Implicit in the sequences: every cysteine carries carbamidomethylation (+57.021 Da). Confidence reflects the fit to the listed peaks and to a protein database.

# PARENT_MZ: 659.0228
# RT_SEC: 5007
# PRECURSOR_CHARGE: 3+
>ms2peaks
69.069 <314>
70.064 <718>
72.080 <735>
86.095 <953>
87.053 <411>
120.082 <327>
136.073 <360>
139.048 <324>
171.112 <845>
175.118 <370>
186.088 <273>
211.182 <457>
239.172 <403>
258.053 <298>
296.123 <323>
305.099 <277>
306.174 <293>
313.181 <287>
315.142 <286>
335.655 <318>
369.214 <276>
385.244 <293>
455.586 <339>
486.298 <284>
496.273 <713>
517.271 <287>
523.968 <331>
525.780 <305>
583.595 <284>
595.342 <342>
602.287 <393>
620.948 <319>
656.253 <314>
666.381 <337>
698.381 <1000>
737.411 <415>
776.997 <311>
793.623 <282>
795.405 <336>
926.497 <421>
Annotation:
- 175.12: y1
- 486.30: y4
- 698.38: y6
- 926.50: y8
- 239.17: b2
- 496.27: b4
- 595.34: b5
- 666.38: b6
- 737.41: b7
- 795.41: y15-H2O^2
- 211.18: a2
- 171.11: internal VA
- 186.09: internal AN
- 70.06: immonium P
- 72.08: immonium V
- 86.10: immonium L/I
- 87.05: immonium N
Match: (+26)-IVEQVAANPTDIPDPITR
How sure: 85%
Other possibilities: something unlisted (15%)
Mods: an acetaldehyde adduct on the N-terminus; Mass error: +2.2 ppm; Intensity explained: 56%; Cleavages seen: 9 of 17; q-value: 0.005; From protein: Copper-containing nitrite reductase (aniA, I3R6L2); Residues: 51-68; Species: Haloferax mediterranei; Observed mass: 1974.047 Da

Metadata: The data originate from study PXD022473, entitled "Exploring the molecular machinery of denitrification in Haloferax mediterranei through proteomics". Sample organism: Haloferax mediterranei ATCC 33500. Recorded for this sample: strain: R-4 (ATCC 33500); material: membrane fraction (detergent micelles); genotype: wild type; treatment: anaerobic with 50 mM nitrate (denitrifying); time: 6 days anaerobic incubation; medium: 20% salt water with 0.5% yeast extract; extract: Triton X-100 solubilised membrane proteins; method: reversed-phase peptide LC, positive ESI QTOF, Auto MS/MS. Peptides were generated by digestion with trypsin. Note that fragmentation was by CID.